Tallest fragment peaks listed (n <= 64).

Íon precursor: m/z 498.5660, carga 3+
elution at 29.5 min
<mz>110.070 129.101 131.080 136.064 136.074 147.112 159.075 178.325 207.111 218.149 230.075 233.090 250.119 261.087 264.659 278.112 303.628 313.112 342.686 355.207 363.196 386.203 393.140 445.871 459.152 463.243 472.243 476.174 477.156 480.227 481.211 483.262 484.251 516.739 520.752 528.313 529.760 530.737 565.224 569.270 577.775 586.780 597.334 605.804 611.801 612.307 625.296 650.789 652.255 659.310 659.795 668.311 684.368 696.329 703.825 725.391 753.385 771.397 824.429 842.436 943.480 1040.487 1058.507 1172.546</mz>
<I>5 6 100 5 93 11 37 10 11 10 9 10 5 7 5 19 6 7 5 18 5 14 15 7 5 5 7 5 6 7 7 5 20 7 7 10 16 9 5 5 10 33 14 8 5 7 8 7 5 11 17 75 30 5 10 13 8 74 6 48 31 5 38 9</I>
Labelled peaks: 147.112 y1 +K, 218.149 y2 +A, 355.207 y3 +H, 484.251 y4 +E, 597.334 y5 +L, 684.368 y6 +S, 342.686 y6++, 771.397 y7 +S, 386.203 y7++, 842.436 y8 +A, 943.480 y9 +T, 472.243 y9++, 1058.507 y10 +D, 529.760 y10++, 1172.546 y11 +N, 586.780 y11++, 668.311 y12++ +Y, 703.825 y13++ +A, 159.075 b2 +SA, 652.255 b6, 129.101 y1-H2O, 753.385 y7-H2O, 824.429 y8-H2O, 463.243 y9-H2O++, 1040.487 y10-H2O, 520.752 y10-H2O++, 577.775 y11-H2O++, 659.310 y12-H2O++, 659.795 y12-NH3++, 131.080 a2, 230.075 internal ND, 250.119 internal YN-CO, 278.112 internal YN, 393.140 internal YND, 110.070 imm. H, 136.074 imm. Y
ID: SAYNDTASSLEHAK, 0.99
Elemental formula: C62H96N18O25
Monoisotopic mass: 1492.6794 Da
Matched intensity: 81%
Bonds covered: 13 of 13
Stretches of unproven order: none

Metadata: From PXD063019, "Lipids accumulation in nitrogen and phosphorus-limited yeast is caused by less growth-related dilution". Species listed for the study: Yarrowia lipolytica and Rhodotorula toruloides. Sample details: strain: IFO0880; material: cells; method: label-free data-dependent acquisition, Orbitrap Fusion Lumos. Digestion of the proteins employed trypsin. Dissociation method: HCD.